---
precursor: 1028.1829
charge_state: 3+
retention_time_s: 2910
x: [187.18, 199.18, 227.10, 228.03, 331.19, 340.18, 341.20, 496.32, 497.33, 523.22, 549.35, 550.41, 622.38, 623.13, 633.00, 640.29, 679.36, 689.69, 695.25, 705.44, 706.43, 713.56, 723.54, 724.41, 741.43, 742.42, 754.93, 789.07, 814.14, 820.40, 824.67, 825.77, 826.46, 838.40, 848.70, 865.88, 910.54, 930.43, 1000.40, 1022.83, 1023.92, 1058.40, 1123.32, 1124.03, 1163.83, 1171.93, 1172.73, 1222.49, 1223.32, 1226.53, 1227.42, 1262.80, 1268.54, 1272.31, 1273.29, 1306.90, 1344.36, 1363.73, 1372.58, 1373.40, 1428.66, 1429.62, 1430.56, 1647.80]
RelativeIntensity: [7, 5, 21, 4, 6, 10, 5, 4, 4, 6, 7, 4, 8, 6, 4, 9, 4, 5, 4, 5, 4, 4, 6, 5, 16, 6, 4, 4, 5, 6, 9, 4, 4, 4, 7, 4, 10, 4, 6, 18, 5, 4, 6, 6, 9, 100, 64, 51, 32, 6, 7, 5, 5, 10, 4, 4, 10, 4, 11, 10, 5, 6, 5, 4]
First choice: PEIGGSVTPPTNLGDVNGDGNKDALDFAALK - fairly confident
Modified residues: none
Explained intensity: 47%
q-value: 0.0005
Protein's organism: Ruminiclostridium cellulolyticum
Measured neutral mass: 3081.527 Da
Residues the ladder does not order: P1-E2, G4-V7, P10-L13, G14-D15, V16-D26, F27-A28, A29-K31
Fragment ions:
331.19 → y3
549.35 → y5
1647.80 → y16
824.67 → y16(2+)
910.54 → y18(2+)
1123.32 → y22(2+)
1171.93 → y23(2+)
1222.49 → y24(2+)
1372.58 → y28(2+)
1428.66 → y29(2+)
227.10 → b2
340.18 → b3
640.29 → b7
741.43 → b8
838.40 → b9
523.22 → b6-18
622.38 → b7-18
820.40 → b9-18
930.43 → b20-18(2+)
742.42 → b8 M+1

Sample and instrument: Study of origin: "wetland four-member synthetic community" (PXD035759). Conditions of this sample: organism: Ruminiclostridium cellulolyticum + Desulfovibrio vulgaris + Methanospirillum hungatei + Methanosaeta concilii; strain: H10 + Hildenborough + JF-1 + GP6; material: cells (quad-culture cell pellet); medium: modified VM medium with 10 g/L cellulose. Proteolysis: trypsin. Fragmentation: HCD; instrument: LTQ Orbitrap Elite. Fragment tolerance: 0.5 m/z.